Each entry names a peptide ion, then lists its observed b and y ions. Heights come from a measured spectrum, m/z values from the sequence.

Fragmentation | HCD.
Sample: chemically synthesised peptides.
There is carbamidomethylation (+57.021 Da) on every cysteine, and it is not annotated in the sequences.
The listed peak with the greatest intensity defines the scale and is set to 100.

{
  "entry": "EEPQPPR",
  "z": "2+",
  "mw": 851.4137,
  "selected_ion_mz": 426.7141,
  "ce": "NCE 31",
  "mzs": [175.119, 259.092, 272.172, 297.672, 369.224, 497.283, 594.336],
  "intensities": [13, 9, 5, 69, 100, 12, 66],
  "assignment": ["y1", "b2", "y2", "y5++", "y3", "y4", "y5"]
}

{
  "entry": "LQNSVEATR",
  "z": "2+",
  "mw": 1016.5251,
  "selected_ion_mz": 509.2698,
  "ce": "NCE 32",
  "mzs": [175.119, 242.150, 276.167, 347.204, 356.193, 476.246, 575.315, 662.347, 776.390, 904.448],
  "intensities": [7, 26, 1, 8, 3, 15, 11, 19, 100, 7],
  "assignment": ["y1", "b2", "y2", "y3", "b3", "y4", "y5", "y6", "y7", "y8"]
}

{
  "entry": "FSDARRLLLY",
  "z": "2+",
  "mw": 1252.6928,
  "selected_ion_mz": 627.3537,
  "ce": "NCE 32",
  "mzs": [182.081, 235.108, 295.165, 350.135, 367.191, 423.733, 452.790, 480.275, 510.303, 536.817, 553.819, 577.273, 677.434, 733.374],
  "intensities": [14, 4, 8, 2, 6, 3, 100, 11, 6, 16, 3, 1, 3, 1],
  "assignment": ["y1", "b2", "y2", "b3", "b6++", "b7++", "y7++", "b8++", "y8++", "b9++", "y9++", "b5", "y5", "b6"]
}

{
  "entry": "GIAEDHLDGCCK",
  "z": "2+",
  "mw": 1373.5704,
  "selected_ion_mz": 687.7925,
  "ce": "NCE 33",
  "mzs": [147.113, 171.113, 242.150, 307.143, 445.186, 467.174, 502.700, 524.196, 567.221, 602.740, 623.278, 639.223, 659.282, 736.362, 752.307, 851.389, 889.365, 908.411, 1004.392, 1068.442, 1133.435, 1204.472, 1228.472],
  "intensities": [30, 51, 29, 37, 25, 6, 29, 54, 20, 100, 27, 57, 14, 18, 42, 22, 37, 8, 36, 10, 20, 39, 6],
  "assignment": ["y1", "b2", "b3", "y2", "y7++", "y3", "y8++", "y4", "y9++", "y10++", "b6", "y5", "y11++", "b7", "y6", "b8", "y7", "b9", "y8", "b10", "y9", "y10", "b11"]
}

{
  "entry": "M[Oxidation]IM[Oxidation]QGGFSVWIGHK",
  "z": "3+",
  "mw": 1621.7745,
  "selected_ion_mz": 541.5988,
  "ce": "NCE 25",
  "mzs": [147.113, 261.127, 320.682, 341.193, 370.216, 408.162, 413.732, 454.277, 487.266, 544.288, 608.317, 640.357, 650.264, 681.835, 738.377, 739.425, 797.332, 826.457, 884.364, 983.432],
  "intensities": [8, 20, 15, 28, 4, 7, 30, 32, 13, 16, 18, 100, 29, 83, 7, 27, 14, 20, 13, 7],
  "assignment": ["y1", "b2", "y5++", "y3", "y6++", "b3", "y7++", "y4", "y8++", "y10++", "y11++", "y5", "b6", "y12++", "y13++", "y6", "b7", "y7", "b8", "b9"]
}

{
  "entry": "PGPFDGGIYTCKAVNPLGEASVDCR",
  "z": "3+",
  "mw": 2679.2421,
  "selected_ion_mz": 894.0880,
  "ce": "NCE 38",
  "mzs": [155.081, 175.119, 252.134, 335.150, 399.203, 450.177, 514.230, 549.245, 552.261, 628.273, 636.277, 682.819, 707.314, 732.353, 741.357, 836.357, 893.378, 904.420, 987.475, 1005.468, 1006.462, 1103.515, 1165.498, 1217.558, 1316.626, 1387.663, 1515.758, 1675.789],
  "intensities": [21, 10, 6, 100, 8, 5, 22, 3, 3, 4, 8, 5, 18, 2, 13, 6, 40, 6, 4, 3, 12, 46, 3, 19, 9, 9, 2, 2],
  "assignment": ["b2", "y1", "b3", "y2", "b4", "y3", "b5", "y4", "y10++", "b7", "y5", "b13++", "y6", "b14++", "b8", "y7", "y8", "b9", "b19++", "b10", "y9", "y10", "b11", "y11", "y12", "y13", "y14", "y15"]
}

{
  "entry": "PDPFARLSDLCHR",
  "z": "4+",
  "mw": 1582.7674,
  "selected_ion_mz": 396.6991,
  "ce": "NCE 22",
  "mzs": [156.593, 175.119, 213.087, 236.608, 293.150, 310.140, 312.178, 342.677, 350.663, 352.850, 376.529, 399.219, 425.552, 442.735, 457.208, 457.903, 470.559, 472.209, 496.246, 500.248, 528.245, 528.772, 556.790, 564.291, 585.293, 636.806, 637.825, 686.351, 700.320, 999.489, 1112.573],
  "intensities": [1, 3, 17, 2, 11, 1, 7, 1, 1, 1, 1, 1, 3, 1, 1, 100, 2, 6, 16, 10, 1, 1, 1, 8, 1, 1, 13, 1, 1, 1, 1],
  "assignment": ["y2++", "y1", "b2", "y3++", "y4++", "b3", "y2", "b6++", "y5++", "y8+++", "y9+++", "b7++", "y10+++", "b8++", "b4", "y11+++", "b12+++", "y3", "y12+++", "b9++", "b5", "y8++", "b10++", "y9++", "y4", "b11++", "y10++", "y11++", "y5", "b9", "b10"]
}

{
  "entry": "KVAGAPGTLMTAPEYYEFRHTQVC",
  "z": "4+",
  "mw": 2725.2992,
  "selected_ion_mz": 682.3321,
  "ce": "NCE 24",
  "mzs": [179.048, 278.117, 341.698, 356.229, 398.240, 427.266, 514.284, 543.577, 581.341, 644.619, 795.472, 814.862, 850.380, 900.904, 926.513, 966.424, 1022.966],
  "intensities": [59, 6, 6, 5, 7, 18, 3, 16, 8, 3, 41, 100, 32, 66, 7, 40, 6],
  "assignment": ["y1", "y2", "b8++", "b4", "b9++", "b5", "b11++", "y12+++", "b7", "y15+++", "b9", "y12++", "y13++", "y14++", "b10", "y15++", "y16++"]
}

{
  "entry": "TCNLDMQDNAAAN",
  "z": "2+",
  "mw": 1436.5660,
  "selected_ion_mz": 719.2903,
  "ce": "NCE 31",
  "mzs": [133.061, 204.098, 262.086, 275.135, 376.129, 489.213, 604.240, 735.280, 863.339, 978.366, 1163.446],
  "intensities": [100, 64, 49, 19, 32, 20, 40, 23, 14, 16, 23],
  "assignment": ["y1", "y2", "b2", "y3", "b3", "b4", "b5", "b6", "b7", "b8", "b10"]
}

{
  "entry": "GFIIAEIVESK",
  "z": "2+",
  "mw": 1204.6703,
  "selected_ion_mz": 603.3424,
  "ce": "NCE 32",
  "mzs": [147.113, 205.097, 234.145, 318.181, 363.187, 388.213, 431.265, 444.755, 462.256, 501.298, 502.302, 575.340, 631.345, 704.383, 744.429, 775.420, 843.497, 888.504, 1001.588],
  "intensities": [5, 51, 22, 66, 22, 1, 5, 1, 25, 1, 2, 18, 3, 29, 1, 100, 1, 74, 15],
  "assignment": ["y1", "b2", "y2", "b3", "y3", "y7++", "b4", "y8++", "y4", "y9++", "b5", "y5", "b6", "y6", "b7", "y7", "b8", "y8", "y9"]
}